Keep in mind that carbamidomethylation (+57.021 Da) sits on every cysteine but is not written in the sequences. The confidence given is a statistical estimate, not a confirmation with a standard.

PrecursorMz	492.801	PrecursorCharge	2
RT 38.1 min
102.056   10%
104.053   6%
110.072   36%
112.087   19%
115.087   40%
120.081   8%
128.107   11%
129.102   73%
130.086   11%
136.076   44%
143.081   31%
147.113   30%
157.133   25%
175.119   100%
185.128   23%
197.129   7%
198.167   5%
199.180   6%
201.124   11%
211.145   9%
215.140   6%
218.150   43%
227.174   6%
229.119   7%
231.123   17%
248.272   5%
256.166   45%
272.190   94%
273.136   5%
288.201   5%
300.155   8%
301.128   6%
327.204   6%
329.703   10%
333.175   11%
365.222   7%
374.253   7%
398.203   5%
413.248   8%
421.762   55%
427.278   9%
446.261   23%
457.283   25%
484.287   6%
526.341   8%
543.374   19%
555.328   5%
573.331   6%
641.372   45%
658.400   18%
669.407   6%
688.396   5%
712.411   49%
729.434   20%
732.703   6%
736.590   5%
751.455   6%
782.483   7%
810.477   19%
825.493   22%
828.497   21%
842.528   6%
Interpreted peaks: 175.119 [y1 +R] | 543.374 [y4 +VLR] | 272.190 [y4²⁺] | 658.400 [y5 +D] | 329.703 [y5²⁺] | 729.434 [y6 +A] | 365.222 [y6²⁺] | 842.528 [y7 +L] | 421.762 [y7²⁺] | 457.283 [y8²⁺ +A] | 143.081 [b2 +AA] | 256.166 [b3 +L] | 327.204 [b4 +A] | 810.477 [b8] | 427.278 [y3-NH3] | 526.341 [y4-NH3] | 641.372 [y5-NH3] | 712.411 [y6-NH3] | 825.493 [y7-NH3] | 413.248 [y7-NH3²⁺] | 115.087 [a2] | 782.483 [a8] | 484.287 [precursor-NH3²⁺] | 157.133 [internal-AL-CO] | 185.128 [internal-AL] | 300.155 [internal-LAD] | 112.087 [Imm-R-NH3]
Best candidate: AALADVLRR
Confidence: confident
Mods: none; Elemental formula: C42H77N15O12; Theoretical neutral mass: 983.5876 Da; Bonds covered: 6 of 8; Measured neutral mass: 983.587 Da

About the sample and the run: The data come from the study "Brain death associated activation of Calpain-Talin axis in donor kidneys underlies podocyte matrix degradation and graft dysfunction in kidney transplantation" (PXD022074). The specimen is from Homo sapiens. Conditions of this sample: run type: fraction series; material: kidney cortex biopsy, pooled; fraction: gel slice 07. The protease used was trypsin. Instrument = Q Exactive HF.